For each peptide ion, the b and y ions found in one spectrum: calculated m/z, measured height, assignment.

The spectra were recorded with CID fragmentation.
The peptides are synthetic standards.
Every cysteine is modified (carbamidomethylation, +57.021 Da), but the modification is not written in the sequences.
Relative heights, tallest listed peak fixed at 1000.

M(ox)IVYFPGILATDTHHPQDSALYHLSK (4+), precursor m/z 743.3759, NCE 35
1438.729 = 1 [b13]; 1395.702 = 2 [y12]; 1355.685 = 3 [y24++]; 1337.681 = 1 [b12]; 1312.634 = 11 [b23++]; 1306.151 = 1 [y23++]; 1258.643 = 13 [y11]; 1244.104 = 5 [b22++]; 1224.619 = 25 [y22++]; 1222.654 = 2 [b11]
1162.573 = 3 [b21++]; 1161.590 = 3 [y10]; 1151.085 = 185 [y21++]; 1121.606 = 3 [b10]; 1102.558 = 22 [y20++]; 1070.512 = 6 [b19++]; 1050.569 = 14 [b9]; 1033.531 = 15 [y9]; 1017.506 = 136 [y18++]; 969.483 = 10 [b17++]
960.964 = 181 [y17++]; 942.130 = 70 [b25+++]; 941.820 = 70 [y25+++]; 937.485 = 61 [b8]; 925.445 = 152 [y16++]; 918.504 = 34 [y8]; 904.126 = 1000 [y24+++]; 875.425 = 57 [b23+++]; 874.921 = 41 [y15++]; 856.927 = 16 [b15++]
831.472 = 12 [y7]; 829.739 = 11 [b22+++]; 824.401 = 58 [b7]; 817.408 = 421 [y14++]; 788.397 = 9 [b14++]; 775.384 = 10 [b21+++]; 766.884 = 22 [y13++]; 760.435 = 21 [y6]; 735.375 = 124 [y20+++]; 716.367 = 50 [y19+++]
698.354 = 48 [y12++]; 678.673 = 109 [y18+++]; 670.327 = 63 [b5]; 647.351 = 28 [y5]; 646.657 = 22 [b17+++]; 640.978 = 39 [y17+++]; 629.825 = 52 [y11++]; 617.299 = 16 [y16+++]; 603.971 = 8 [b16+++]; 583.617 = 6 [y15+++]
581.299 = 12 [y10++]; 571.620 = 9 [b15+++]; 545.274 = 9 [y14+++]; 523.258 = 21 [b4]; 517.269 = 5 [y9++]; 484.288 = 14 [y4]; 459.756 = 8 [y8++]; 420.219 = 2 [y11+++]; 416.240 = 5 [y7++]; 380.721 = 2 [y6++]
360.195 = 143 [b3]; 347.229 = 5 [y3]; 345.182 = 3 [y9+++]; 324.179 = 8 [y5++]; 261.127 = 58 [b2]; 254.150 = 2 [y6+++]; 234.145 = 16 [y2]

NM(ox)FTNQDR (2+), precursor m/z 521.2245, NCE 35
927.399 = 2 [y7]; 867.330 = 46 [b7]; 780.363 = 1000 [y6]; 752.303 = 46 [b6]; 633.295 = 437 [y5]; 624.245 = 35 [b5]; 532.247 = 189 [y4]; 510.202 = 105 [b4]; 464.203 = 182 [y7++]; 418.204 = 109 [y3]
409.154 = 162 [b3]; 390.685 = 16 [y6++]; 317.151 = 9 [y5++]; 290.146 = 109 [y2]; 262.086 = 440 [b2]; 175.119 = 55 [y1]

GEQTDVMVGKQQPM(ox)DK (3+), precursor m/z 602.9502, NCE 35
1301.615 = 1 [b12]; 1276.639 = 1 [y11]; 1173.557 = 2 [b11]; 1046.530 = 2 [y9]; 1045.498 = 3 [b10]; 947.461 = 3 [y8]; 917.403 = 4 [b9]; 890.440 = 1 [y7]; 875.411 = 1 [y15++]; 860.382 = 24 [b8]
830.869 = 6 [b15++]; 810.890 = 1000 [y14++]; 773.355 = 2 [b14++]; 762.345 = 31 [y6]; 761.313 = 15 [b7]; 746.860 = 571 [y13++]; 699.838 = 4 [b13++]; 696.336 = 176 [y12++]; 651.311 = 46 [b12++]; 638.823 = 150 [y11++]
634.286 = 13 [y5]; 630.273 = 30 [b6]; 589.289 = 115 [y10++]; 587.282 = 25 [b11++]; 531.205 = 28 [b5]; 523.769 = 62 [y9++]; 523.253 = 5 [b10++]; 506.228 = 56 [y4]; 474.234 = 111 [y8++]; 445.724 = 13 [y7++]
416.178 = 33 [b4]; 409.175 = 2 [y3]; 381.676 = 9 [y6++]; 317.647 = 1 [y5++]; 315.130 = 32 [b3]; 262.140 = 1 [y2]; 253.618 = 3 [y4++]; 205.091 = 1 [y3++]; 187.071 = 61 [b2]

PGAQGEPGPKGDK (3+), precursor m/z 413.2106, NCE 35
1012.506 = 1 [y10]; 976.485 = 1 [b11]; 919.463 = 1 [b10]; 884.447 = 17 [y9]; 827.426 = 2 [y8]; 791.368 = 1 [b9]; 698.383 = 106 [y7]; 694.315 = 6 [b8]; 637.294 = 1 [b7]; 601.330 = 22 [y6]
570.786 = 326 [y12++]; 546.259 = 281 [b12++]; 544.309 = 43 [y5]; 542.275 = 141 [y11++]; 540.241 = 377 [b6]; 506.757 = 50 [y10++]; 488.746 = 8 [b11++]; 460.235 = 8 [b10++]; 447.256 = 19 [y4]; 442.727 = 85 [y9++]
414.217 = 1 [y8++]; 354.177 = 98 [b4]; 349.695 = 1000 [y7++]; 319.161 = 20 [y3]; 301.169 = 6 [y6++]; 272.658 = 11 [y5++]; 262.140 = 7 [y2]; 226.119 = 46 [b3]; 224.132 = 1 [y4++]; 160.084 = 1 [y3++]
155.081 = 48 [b2]; 147.113 = 53 [y1]

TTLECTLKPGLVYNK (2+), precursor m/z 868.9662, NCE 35
1590.820 = 51 [b14]; 1534.830 = 16 [y13]; 1476.777 = 73 [b13]; 1421.746 = 58 [y12]; 1313.713 = 162 [b12]; 1292.703 = 155 [y11]; 1214.645 = 51 [b11]; 1132.672 = 130 [y10]; 1101.561 = 15 [b10]; 1044.539 = 22 [b9]
1031.625 = 124 [y9]; 947.487 = 55 [b8]; 918.541 = 298 [y8]; 819.392 = 116 [b7]; 818.442 = 34 [y14++]; 795.913 = 16 [b14++]; 790.446 = 1000 [y7]; 767.919 = 180 [y13++]; 711.376 = 90 [y12++]; 706.308 = 36 [b6]
693.393 = 36 [y6]; 657.360 = 11 [b12++]; 646.855 = 107 [y11++]; 636.372 = 16 [y5]; 605.260 = 20 [b5]; 566.840 = 7 [y10++]; 551.284 = 4 [b10++]; 523.287 = 77 [y4]; 522.773 = 8 [b9++]; 516.316 = 1 [y9++]
474.247 = 8 [b8++]; 445.229 = 35 [b4]; 424.219 = 112 [y3]; 316.187 = 8 [b3]; 261.156 = 22 [y2]

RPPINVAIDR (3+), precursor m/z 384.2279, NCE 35
861.531 = 1 [b8]; 748.446 = 13 [b7]; 687.378 = 26 [y6]; 677.409 = 124 [b6]; 578.341 = 176 [b5]; 573.336 = 96 [y5]; 488.782 = 28 [b9++]; 474.267 = 788 [y4]; 464.298 = 119 [b4]; 449.261 = 39 [y8++]
431.269 = 67 [b8++]; 403.230 = 740 [y3]; 374.727 = 1000 [b7++]; 351.214 = 32 [b3]; 344.193 = 162 [y6++]; 339.208 = 637 [b6++]; 290.146 = 261 [y2]; 287.171 = 100 [y5++]; 254.161 = 39 [b2]; 237.637 = 146 [y4++]
232.653 = 28 [b4++]; 202.119 = 47 [y3++]; 176.111 = 20 [b3++]; 175.119 = 43 [y1]

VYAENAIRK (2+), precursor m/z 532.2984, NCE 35
964.521 = 57 [y8]; 917.484 = 152 [b8]; 801.458 = 1000 [y7]; 761.383 = 13 [b7]; 730.421 = 285 [y6]; 648.299 = 40 [b6]; 601.378 = 382 [y5]; 577.262 = 11 [b5]; 487.335 = 159 [y4]; 482.764 = 702 [y8++]
463.219 = 72 [b4]; 459.246 = 39 [b8++]; 416.298 = 101 [y3]; 401.233 = 493 [y7++]; 365.714 = 26 [y6++]; 334.176 = 107 [b3]; 303.214 = 96 [y2]; 301.193 = 18 [y5++]; 263.139 = 326 [b2]; 244.171 = 2 [y4++]

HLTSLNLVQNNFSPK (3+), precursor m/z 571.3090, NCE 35
1234.654 = 1 [b11]; 1160.606 = 1 [y10]; 1046.563 = 4 [y9]; 1006.568 = 11 [b9]; 933.479 = 91 [y8]; 878.509 = 115 [b8]; 834.410 = 831 [y7]; 787.930 = 3 [y14++]; 783.407 = 23 [b14++]; 779.441 = 457 [b7]
734.881 = 584 [b13++]; 731.388 = 64 [y13++]; 706.352 = 216 [y6]; 666.357 = 243 [b6]; 637.349 = 4 [y11++]; 617.831 = 93 [b11++]; 592.309 = 49 [y5]; 580.807 = 7 [y10++]; 560.809 = 80 [b10++]; 552.314 = 112 [b5]
503.788 = 76 [b9++]; 478.266 = 54 [y4]; 467.243 = 88 [y8++]; 439.758 = 1000 [b8++]; 417.709 = 217 [y7++]; 390.224 = 527 [b7++]; 353.680 = 4 [y6++]; 352.198 = 6 [b3]; 333.682 = 25 [b6++]; 331.198 = 226 [y3]
276.661 = 8 [b5++]; 251.150 = 7 [b2]; 244.166 = 119 [y2]; 220.119 = 1 [b4++]; 176.603 = 1 [b3++]

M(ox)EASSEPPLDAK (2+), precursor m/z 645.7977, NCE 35
1144.483 = 66 [b11]; 1143.553 = 22 [y11]; 1073.446 = 172 [b10]; 1014.510 = 583 [y10]; 958.419 = 108 [b9]; 943.473 = 1000 [y9]; 856.441 = 524 [y8]; 845.335 = 5 [b8]; 769.409 = 291 [y7]; 748.282 = 33 [b7]
651.229 = 21 [b6]; 640.366 = 796 [y6]; 572.280 = 6 [y11++]; 543.314 = 125 [y5]; 522.186 = 56 [b5]; 507.759 = 7 [y10++]; 472.240 = 4 [y9++]; 446.261 = 27 [y4]; 435.154 = 231 [b4]; 428.724 = 1 [y8++]
385.208 = 3 [y7++]; 348.122 = 440 [b3]; 333.177 = 94 [y3]; 277.085 = 316 [b2]; 218.150 = 59 [y2]